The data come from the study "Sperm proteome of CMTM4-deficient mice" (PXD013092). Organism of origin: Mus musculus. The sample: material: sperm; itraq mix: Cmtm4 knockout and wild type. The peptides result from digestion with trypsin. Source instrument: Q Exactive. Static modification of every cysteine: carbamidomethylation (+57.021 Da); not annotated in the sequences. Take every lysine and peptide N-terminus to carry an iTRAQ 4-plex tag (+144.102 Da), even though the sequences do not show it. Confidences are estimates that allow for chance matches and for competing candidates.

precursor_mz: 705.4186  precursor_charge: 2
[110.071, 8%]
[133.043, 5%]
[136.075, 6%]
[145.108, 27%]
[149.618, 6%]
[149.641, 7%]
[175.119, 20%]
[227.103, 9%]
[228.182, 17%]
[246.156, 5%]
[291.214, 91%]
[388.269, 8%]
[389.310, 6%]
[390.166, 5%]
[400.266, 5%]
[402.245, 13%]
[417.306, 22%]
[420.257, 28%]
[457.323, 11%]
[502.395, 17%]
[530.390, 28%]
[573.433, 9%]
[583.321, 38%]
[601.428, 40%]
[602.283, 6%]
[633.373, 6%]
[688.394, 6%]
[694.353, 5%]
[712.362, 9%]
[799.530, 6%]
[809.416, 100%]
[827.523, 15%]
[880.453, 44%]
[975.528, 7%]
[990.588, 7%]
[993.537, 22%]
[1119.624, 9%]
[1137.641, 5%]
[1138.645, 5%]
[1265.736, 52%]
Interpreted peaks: 136.08: imm Y | 145.11: whole tag | 227.10: int. PE | 291.21: y1 | 389.31: a1 | 390.17: int. PEY | 402.25: y2-H2O | 417.31: b1 | 420.26: y2 | 502.40: a2 | 530.39: b2 | 573.43: a3 | 583.32: y3 | 601.43: b3 | 694.35: y4-H2O | 712.36: y4 | 799.53: a5 | 809.42: y5 | 827.52: b5 | 880.45: y6 | 975.53: y7-H2O | 990.59: b6 | 993.54: y7 | 1119.62: b7
Sequence: KLAPEYEK
ID confidence: secure
Formula: C57[13C]9H108N13[15N]3O17 | Theoretical neutral mass: 1408.8291 Da | Protein match: Protein disulfide-isomerase A4 (Pdia4, P08003) | Measured neutral mass: 1408.823 Da